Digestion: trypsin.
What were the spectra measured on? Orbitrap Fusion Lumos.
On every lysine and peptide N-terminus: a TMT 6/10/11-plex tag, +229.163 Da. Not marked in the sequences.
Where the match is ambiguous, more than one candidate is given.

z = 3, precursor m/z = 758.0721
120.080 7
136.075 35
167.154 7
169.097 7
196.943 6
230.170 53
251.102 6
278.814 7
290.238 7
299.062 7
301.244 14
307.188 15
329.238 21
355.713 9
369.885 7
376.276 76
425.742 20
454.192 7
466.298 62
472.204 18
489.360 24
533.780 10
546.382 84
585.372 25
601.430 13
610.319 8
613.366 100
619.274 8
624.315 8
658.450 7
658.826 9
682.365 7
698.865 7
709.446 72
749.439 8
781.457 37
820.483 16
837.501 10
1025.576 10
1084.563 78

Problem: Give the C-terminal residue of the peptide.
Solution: K, lysine.

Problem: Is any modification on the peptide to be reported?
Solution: No, none to report.

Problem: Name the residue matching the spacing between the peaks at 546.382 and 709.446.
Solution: The interval measures 163.064 and matches tyrosine (Y), residue mass 163.063.

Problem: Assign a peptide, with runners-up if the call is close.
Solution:
1) VHFPASTDYSTQYGLK, 99%

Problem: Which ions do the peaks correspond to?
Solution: 120.080 F immonium | 136.075 Y immonium | 169.097 internal PA | 230.170 intact tag | 251.102 internal YS | 301.244 a1+ | 307.188 b3++ | 329.238 b1+ | 355.713 b4++ | 376.276 y1+ | 425.742 b6-H2O++ | 466.298 b2+ | 472.204 internal PASTD | 489.360 y2+ | 533.780 b8-H2O++ | 546.382 y3+ | 585.372 a3+ | 613.366 b3+ | 624.315 b9++ | 658.826 b10-H2O++ | 709.446 y4+ | 781.457 b5+ | 820.483 y5-NH3+ | 837.501 y5+ | 1025.576 y7+ | 1084.563 b8+

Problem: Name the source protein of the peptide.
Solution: Plakophilin 4 (PKP4, A0A8P0TC61), residues 1288 to 1303.

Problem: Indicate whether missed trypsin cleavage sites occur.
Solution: Missed cleavages: none.

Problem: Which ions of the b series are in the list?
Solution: b1, b2, b3, b4, b5, b8 and b9.

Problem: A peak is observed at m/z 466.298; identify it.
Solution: The signal at m/z 466.298 is annotated b2+: the first 2 residues (VH), charge 1+.